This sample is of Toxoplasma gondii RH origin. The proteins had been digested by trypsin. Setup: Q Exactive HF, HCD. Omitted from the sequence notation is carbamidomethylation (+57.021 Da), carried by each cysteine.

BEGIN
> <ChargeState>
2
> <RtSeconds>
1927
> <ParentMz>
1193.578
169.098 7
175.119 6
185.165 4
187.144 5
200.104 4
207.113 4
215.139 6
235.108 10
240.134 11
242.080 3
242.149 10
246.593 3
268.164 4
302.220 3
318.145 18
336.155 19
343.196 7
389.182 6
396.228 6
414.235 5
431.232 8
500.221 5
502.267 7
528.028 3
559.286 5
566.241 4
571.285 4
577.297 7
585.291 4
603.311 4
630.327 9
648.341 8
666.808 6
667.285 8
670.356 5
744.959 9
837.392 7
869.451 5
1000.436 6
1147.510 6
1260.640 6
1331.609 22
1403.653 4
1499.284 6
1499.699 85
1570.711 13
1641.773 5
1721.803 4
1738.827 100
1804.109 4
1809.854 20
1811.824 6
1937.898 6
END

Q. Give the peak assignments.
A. y17 1738.827, y14 1499.699, y12 1331.609, y18 1809.854, b3 336.155, b3-H2O 318.145, y15 1570.711, int(APA) 240.134, int(LQ) 242.149, b2 235.108, b6-H2O 630.327, b6 648.341, b4-H2O 431.232, y6 667.285, b5 577.297, y8 837.392, int(TLQ) 343.196, int(AP) 169.098, int(TL) 215.139, y19 1937.898, y9 1000.436, y1 175.119, y10 1147.510, int(TL-CO) 187.144, b5-H2O 559.286, y16 1641.773, b9-H2O 869.451, int(ATLQ) 414.235, y5 566.241, y17-NH3 1721.803, int(QA) 200.104, a2 207.113

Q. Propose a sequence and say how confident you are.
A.
1. YATLQAPAAPAPSFYGITSSGCR (very high)

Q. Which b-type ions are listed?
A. b2, b3, b5 and b6.

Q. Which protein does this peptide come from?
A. Rhoptry neck protein RON5 (TGRH88_050950, A0A7J6JVV9), residues 682 to 704.